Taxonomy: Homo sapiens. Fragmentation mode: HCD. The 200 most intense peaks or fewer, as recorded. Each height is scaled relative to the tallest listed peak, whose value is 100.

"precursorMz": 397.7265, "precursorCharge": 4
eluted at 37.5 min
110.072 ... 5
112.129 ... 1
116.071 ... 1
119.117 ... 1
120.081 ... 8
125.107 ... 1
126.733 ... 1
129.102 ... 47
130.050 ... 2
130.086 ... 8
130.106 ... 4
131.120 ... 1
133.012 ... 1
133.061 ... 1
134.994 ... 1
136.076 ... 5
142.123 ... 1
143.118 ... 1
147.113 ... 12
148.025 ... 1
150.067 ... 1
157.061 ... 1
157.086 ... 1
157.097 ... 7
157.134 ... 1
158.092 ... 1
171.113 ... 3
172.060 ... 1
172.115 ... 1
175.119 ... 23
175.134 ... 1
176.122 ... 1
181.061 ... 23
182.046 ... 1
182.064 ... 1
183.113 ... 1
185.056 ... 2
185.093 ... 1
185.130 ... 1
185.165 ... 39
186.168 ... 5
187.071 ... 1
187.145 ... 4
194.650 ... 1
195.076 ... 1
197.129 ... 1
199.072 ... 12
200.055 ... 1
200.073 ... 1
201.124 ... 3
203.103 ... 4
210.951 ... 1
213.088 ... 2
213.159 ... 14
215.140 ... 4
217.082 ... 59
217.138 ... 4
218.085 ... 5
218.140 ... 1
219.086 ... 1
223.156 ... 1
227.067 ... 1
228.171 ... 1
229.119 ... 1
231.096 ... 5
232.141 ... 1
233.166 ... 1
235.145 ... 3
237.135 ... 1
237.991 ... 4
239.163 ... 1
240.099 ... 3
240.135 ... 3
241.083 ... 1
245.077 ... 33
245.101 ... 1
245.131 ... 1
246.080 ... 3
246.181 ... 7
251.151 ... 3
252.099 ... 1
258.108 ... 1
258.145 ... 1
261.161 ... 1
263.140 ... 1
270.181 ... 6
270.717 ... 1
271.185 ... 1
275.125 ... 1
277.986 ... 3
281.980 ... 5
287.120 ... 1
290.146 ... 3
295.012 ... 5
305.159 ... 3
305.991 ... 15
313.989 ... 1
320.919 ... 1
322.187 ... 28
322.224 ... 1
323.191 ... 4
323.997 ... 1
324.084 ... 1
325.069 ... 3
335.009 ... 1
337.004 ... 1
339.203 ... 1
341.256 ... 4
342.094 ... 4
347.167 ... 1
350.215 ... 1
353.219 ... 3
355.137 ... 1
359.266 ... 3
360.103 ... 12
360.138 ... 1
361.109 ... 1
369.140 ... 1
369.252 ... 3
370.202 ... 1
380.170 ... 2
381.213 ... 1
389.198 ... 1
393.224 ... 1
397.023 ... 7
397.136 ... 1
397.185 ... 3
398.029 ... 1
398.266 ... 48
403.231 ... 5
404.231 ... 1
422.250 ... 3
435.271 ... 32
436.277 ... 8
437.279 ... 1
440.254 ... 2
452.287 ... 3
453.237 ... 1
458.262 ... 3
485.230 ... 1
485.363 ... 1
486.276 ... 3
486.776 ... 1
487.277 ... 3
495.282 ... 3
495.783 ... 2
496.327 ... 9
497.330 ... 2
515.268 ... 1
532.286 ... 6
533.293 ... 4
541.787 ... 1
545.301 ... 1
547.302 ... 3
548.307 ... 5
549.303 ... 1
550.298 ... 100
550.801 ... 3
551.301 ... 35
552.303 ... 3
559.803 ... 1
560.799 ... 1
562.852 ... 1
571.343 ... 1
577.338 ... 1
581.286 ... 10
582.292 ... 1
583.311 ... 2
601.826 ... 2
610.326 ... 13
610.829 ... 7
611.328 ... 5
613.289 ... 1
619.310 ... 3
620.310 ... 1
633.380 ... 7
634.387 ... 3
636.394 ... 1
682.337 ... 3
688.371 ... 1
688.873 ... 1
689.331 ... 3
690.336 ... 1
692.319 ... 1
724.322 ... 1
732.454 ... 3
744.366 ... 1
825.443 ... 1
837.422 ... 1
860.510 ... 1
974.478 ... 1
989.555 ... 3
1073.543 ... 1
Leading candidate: VIGVTEEQVHHIVK
Chance of being right: 99%
Competing matches: none in contention
Theoretical neutral mass: 1586.8780 Da
Share of listed intensity explained: 26%
Protein: SUN domain-containing protein 2 (SUN2, Q9UH99)
Position in protein: 520-533
Organism: Homo sapiens
Precursor neutral mass: 1586.877 Da
Residues whose order the peaks leave open: V1-I2
Fragment ions: 110.072 is Imm-H, 129.102 is y1-H2O, 130.086 is y1-NH3, 130.106 is y1-H2O iso1, 147.113 is y1, 185.165 is a2, 186.168 is a2 iso1, 213.159 is b2, 228.171 is y2-H2O, 240.135 is int. GVT-H2O, 246.181 is y2, 258.145 is int. GVT, 270.181 is b3, 271.185 is b3 iso1, 341.256 is y3-H2O, 359.266 is y3, 360.138 is int. TEE, 369.252 is b4, 393.224 is precursor-H2O++++, 422.250 is y7-NH3++, 452.287 is b5-H2O, 486.276 is y8-H2O++, 486.776 is y8-H2O++ iso1, 487.277 is int. VHHI, 495.282 is y8++, 495.783 is y8++ iso1, 496.327 is y4, 497.330 is y4 iso1, 559.803 is y9++, 610.326 is y10++, 610.829 is y10++ iso1, 611.328 is y10++ iso2, 633.380 is y5, 634.387 is y5 iso1, 688.371 is y12++, 688.873 is y12++ iso1, 732.454 is y6, 860.510 is y7, 989.555 is y8